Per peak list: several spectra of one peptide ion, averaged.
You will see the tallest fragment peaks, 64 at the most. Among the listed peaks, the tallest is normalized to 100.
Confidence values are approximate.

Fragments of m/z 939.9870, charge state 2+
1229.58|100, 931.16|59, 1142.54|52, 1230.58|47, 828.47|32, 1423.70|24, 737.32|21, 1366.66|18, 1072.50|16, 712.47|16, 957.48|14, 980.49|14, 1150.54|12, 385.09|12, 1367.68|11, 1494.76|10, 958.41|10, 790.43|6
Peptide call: VVADAGHSANEVGIAAELR (very likely)
Molecular formula: C79H131N25O28
Intensity explained: 94%
Assigned peaks: [(1229.58, "y(12)"), (931.16, "precursor-H2O²⁺"), (1142.54, "y(11)"), (1230.58, "y(12) 13C"), (828.47, "y(8)"), (1423.70, "y(14)"), (737.32, "b(8)"), (1366.66, "y(13)"), (712.47, "y(14)²⁺"), (957.48, "y(9)"), (1150.54, "b(12)"), (385.09, "b(4)"), (1367.68, "y(13) 13C"), (1494.76, "y(15)"), (958.41, "y(9) 13C"), (790.43, "b(9)-H2O")]

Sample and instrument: Species: Zea mays. The fragmentation method was HCD. Fragment tolerance: 0.5 m/z.